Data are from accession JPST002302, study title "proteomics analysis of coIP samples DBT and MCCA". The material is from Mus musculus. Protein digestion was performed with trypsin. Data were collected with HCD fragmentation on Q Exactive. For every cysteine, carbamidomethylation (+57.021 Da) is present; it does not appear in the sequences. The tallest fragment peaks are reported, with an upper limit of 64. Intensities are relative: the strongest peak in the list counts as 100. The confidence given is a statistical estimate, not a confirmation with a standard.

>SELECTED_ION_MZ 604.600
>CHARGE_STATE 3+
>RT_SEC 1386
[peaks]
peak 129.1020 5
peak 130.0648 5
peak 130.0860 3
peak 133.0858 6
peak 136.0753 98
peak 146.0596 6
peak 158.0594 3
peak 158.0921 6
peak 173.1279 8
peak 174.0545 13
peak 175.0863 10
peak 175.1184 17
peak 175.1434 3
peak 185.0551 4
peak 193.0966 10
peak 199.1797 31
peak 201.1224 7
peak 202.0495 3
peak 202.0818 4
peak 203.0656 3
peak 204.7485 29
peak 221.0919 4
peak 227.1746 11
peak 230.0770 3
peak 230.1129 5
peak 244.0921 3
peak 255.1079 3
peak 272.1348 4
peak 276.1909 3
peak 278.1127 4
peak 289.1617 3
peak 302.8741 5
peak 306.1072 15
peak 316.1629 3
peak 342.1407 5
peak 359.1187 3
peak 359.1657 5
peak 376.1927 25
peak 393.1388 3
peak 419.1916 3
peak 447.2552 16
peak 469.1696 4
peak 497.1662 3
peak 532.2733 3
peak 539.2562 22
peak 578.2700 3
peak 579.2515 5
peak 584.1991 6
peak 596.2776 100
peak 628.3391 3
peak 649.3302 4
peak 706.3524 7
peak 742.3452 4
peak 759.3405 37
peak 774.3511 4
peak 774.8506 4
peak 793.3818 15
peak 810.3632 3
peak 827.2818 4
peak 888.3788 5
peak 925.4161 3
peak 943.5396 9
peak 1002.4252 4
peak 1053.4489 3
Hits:
1. LISW[Dioxidation]YDNEYGYSNR | 85%
2. another sequence or form | 15%
Modified residues: dioxidation on W4
Elemental formula: C81H110N20O28
Calculated mass: 1810.7798 Da
Matched intensity: 71%
Bond coverage: 10 of 13
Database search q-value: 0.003
Measured neutral mass: 1810.778 Da
Residues the ladder does not order: S3-W4, Y5-D6
Fragment ions: 175.1184 y1, 289.1617 y2, 376.1927 y3, 539.2562 y4, 596.2776 y5, 759.3405 y6, 888.3788 y7, 1002.4252 y8, 227.1746 b2, 532.2733 b4, 810.3632 b6, 1053.4489 b8, 158.0921 y1-NH3, 272.1348 y2-NH3, 359.1657 y3-NH3, 578.2700 y5-H2O, 579.2515 y5-NH3, 199.1797 a2, 173.1279 int IS-CO, 193.0966 int YG-CO, 201.1224 int IS, 202.0818 int SN, 221.0919 int YG, 230.0770 int DN, 244.0921 int NE, 278.1127 int SW[Dioxidation]-CO, 306.1072 int SW[Dioxidation], 359.1187 int DNE, 393.1388 int YDN, 419.1916 int ISW[Dioxidation], 469.1696 int SW[Dioxidation]Y, 497.1662 int W[Dioxidation]YD, 584.1991 int SW[Dioxidation]YD, 136.0753 imm. Y